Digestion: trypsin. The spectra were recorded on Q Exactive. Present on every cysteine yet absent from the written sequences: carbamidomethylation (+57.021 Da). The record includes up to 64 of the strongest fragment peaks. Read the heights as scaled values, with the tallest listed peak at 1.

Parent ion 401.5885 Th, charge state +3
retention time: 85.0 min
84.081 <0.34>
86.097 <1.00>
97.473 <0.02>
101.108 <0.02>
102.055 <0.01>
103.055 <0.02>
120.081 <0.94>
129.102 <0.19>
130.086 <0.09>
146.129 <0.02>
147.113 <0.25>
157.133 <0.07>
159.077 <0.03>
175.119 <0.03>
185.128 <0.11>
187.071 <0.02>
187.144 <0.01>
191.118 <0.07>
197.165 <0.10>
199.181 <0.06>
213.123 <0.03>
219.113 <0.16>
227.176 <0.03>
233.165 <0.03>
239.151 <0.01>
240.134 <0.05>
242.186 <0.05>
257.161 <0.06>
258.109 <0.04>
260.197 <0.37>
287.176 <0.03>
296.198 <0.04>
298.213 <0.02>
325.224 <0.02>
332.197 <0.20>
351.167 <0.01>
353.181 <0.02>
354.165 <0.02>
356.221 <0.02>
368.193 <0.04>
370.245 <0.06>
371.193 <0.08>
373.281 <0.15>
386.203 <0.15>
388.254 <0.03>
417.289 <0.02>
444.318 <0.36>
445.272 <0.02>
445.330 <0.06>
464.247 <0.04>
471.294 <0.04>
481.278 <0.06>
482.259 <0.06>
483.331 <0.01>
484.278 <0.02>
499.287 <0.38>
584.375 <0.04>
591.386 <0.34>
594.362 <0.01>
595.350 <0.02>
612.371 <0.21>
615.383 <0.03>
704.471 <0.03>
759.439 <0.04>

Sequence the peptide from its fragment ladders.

The 3+ precursor at m/z 401.5885 corresponds to a neutral mass of 1201.744 Da.

y ions: C-terminus first, starting mass water plus a proton (19.018):
y1 147.113: +128.095 = K
y2 260.197: +113.084 = L/I
y3 373.281: +113.084 = L/I
y4 444.318: +71.037 = A
y5 591.386: +147.068 = F
y6 704.471: +113.085 = L/I
What is left from the last y ion to MH+: 498.28 = residues left unassigned

b ions in order from the N-terminus, measured from a proton (1.007):
b2 257.161: +256.154 = a gap consistent with K + Q
b3 386.203: +129.042 = E
b4 499.287: +113.084 = L/I
b5 612.371: +113.084 = L/I
b6 759.439: +147.068 = F

So far the sequence reads <256.154>ELLFALLK, with masses in place of the unread parts. Leu and Ile weigh the same, so both are written L.

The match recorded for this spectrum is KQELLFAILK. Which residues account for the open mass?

KQ weighs 256.154, for the gap of 256.154.
The whole peptide comes to 1201.743 Da, against 1201.744 measured.

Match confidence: near certain
Peaks accounted for:
y(1) 147.113
y(2) 260.197
y(3) 373.281
y(3)^2 187.144
y(4) 444.318
y(5) 591.386
y(5)^2 296.198
y(6) 704.471
b(2) 257.161
b(3) 386.203
b(4) 499.287
b(5) 612.371
b(6) 759.439
y(1)-H2O 129.102
y(1)-NH3 130.086
y(2)-H2O 242.186
b(2)-H2O 239.151
b(2)-NH3 240.134
b(2)-H2O^2 120.081
b(3)-H2O 368.193
b(4)-H2O 481.278
b(4)-NH3 482.259
b(5)-H2O 594.362
b(5)-NH3 595.350
a(1) 101.108
a(4) 471.294
a(5) 584.375
internal AI-CO 157.133
internal AI 185.128
internal FA-CO 191.118
internal LL-CO 199.181
internal FA 219.113
internal LL 227.176
internal QE 258.109
internal AIL 298.213
internal LFA 332.197
internal QEL-H2O 353.181
internal QEL 371.193
internal QELL 484.278
imm. K-NH3 84.081
imm. L/I 86.097
imm. E 102.055